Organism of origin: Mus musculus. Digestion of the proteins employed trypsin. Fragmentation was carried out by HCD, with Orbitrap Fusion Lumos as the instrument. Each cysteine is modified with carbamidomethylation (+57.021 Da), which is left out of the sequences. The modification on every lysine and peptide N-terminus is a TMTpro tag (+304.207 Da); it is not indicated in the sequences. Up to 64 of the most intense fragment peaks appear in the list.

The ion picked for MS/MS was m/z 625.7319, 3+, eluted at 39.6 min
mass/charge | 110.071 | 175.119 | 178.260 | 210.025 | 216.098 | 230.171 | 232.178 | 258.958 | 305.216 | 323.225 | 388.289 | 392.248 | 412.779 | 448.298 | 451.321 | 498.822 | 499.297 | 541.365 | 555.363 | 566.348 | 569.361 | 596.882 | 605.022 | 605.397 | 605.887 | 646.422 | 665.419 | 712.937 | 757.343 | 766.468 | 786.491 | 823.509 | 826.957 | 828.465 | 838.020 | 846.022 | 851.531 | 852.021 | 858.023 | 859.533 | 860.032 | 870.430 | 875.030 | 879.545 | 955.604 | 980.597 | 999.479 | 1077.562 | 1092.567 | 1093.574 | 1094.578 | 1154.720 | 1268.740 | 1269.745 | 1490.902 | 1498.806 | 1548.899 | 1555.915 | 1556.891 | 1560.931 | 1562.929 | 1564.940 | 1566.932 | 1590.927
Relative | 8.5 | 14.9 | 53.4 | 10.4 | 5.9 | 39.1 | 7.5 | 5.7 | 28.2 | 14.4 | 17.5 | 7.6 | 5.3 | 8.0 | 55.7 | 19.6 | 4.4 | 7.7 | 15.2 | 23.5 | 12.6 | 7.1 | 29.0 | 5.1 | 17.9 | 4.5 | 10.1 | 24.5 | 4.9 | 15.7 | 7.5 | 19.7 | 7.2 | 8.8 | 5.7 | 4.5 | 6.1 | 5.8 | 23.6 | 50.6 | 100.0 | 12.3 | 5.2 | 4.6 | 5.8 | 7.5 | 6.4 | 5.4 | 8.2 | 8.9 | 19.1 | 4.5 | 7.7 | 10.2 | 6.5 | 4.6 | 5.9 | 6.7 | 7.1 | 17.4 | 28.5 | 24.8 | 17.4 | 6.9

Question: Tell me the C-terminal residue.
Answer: K, lysine.

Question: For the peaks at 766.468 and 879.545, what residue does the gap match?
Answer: The spacing comes out at 113.077. That corresponds to leucine or isoleucine (L/I), residue mass 113.084.

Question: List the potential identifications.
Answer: SKATLTVDK
Estimated probability: 0.99

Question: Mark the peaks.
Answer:
| m/z | ion |
|---|---|
| 305.216 | tag ion |
| 392.248 | b1+ |
| 412.779 | b2++ |
| 448.298 | b3++ |
| 451.321 | y1+ |
| 498.822 | b4++ |
| 555.363 | b5++ |
| 566.348 | y2+ |
| 596.882 | b6-H2O++ |
| 605.397 | internal-KAT |
| 605.887 | b6++ |
| 646.422 | b7-H2O++ |
| 665.419 | y3+ |
| 712.937 | b8++ |
| 766.468 | y4+ |
| 879.545 | y5+ |
| 980.597 | y6+ |

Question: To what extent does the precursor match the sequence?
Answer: m/z (calc) = 625.7292; error = +4.3 ppm.

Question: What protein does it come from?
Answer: Ig heavy chain V region 1-72 (Ighv1-72, P06328), residues 85 to 93 (not unique: other genes encoding it, 55).